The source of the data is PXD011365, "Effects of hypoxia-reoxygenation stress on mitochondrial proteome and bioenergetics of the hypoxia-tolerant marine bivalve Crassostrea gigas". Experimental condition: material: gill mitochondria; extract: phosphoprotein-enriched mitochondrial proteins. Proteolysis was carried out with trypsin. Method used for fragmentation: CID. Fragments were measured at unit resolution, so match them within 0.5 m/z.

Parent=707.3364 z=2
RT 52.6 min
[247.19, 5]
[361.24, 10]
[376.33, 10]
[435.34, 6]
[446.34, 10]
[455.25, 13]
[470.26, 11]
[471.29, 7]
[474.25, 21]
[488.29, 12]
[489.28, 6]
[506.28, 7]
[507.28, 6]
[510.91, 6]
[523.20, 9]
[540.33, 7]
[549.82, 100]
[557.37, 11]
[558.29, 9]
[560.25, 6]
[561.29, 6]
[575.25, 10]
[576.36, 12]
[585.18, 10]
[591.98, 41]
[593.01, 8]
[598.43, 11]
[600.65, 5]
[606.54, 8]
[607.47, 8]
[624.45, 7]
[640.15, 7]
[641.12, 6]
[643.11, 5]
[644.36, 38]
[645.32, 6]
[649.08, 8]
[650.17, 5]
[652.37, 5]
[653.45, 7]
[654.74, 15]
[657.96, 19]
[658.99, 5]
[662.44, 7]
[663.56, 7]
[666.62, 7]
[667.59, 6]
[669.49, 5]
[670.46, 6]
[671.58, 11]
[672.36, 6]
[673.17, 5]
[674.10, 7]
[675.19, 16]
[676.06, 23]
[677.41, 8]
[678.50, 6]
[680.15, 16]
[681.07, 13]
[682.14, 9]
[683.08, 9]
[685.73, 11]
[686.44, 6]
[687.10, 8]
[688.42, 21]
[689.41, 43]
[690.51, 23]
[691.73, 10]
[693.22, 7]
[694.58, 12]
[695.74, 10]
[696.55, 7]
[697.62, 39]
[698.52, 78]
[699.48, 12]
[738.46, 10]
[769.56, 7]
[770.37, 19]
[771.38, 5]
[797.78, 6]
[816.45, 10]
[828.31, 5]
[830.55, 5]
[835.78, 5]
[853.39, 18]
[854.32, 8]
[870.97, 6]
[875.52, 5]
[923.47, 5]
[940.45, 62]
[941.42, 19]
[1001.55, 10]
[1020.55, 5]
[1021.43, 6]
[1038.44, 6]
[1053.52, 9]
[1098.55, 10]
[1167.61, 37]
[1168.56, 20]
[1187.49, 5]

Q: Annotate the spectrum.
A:
mz,ion
247.19,b(2)
361.24,b(3)
376.33,y(3)
446.34,a(4)
474.25,b(4)
506.28,y(4)-NH3
523.20,y(4)
561.29,b(5)
624.45,y(5)
657.96,y(11)++
698.52,prec-H2O++
738.46,y(6)
853.39,y(7)
854.32,y(7) 13C
923.47,y(8)-NH3
940.45,y(8)
941.42,y(8) 13C
1020.55,b(9)-H2O
1021.43,b(9)-NH3
1038.44,b(9)
1053.52,y(9)
1167.61,y(10)
1168.56,y(10) 13C

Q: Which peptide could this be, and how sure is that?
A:
- VM[Oxidation]NLSDNTFTQK: very strong, 99%

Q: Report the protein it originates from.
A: Ran-GTPase activating protein 1 C-terminal domain-containing protein (A0A8W8LFC7), residues 241 to 252; the same sequence is also encoded elsewhere (other genes: 2).

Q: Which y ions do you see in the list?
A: y3, y4, y5, y6, y7, y8, y9, y10 and y11.

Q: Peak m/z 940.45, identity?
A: The peak at m/z 940.45 is y(8): the last 8 residues (SDNTFTQK), charge 1+.

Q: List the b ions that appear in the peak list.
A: b2, b3, b4, b5 and b9.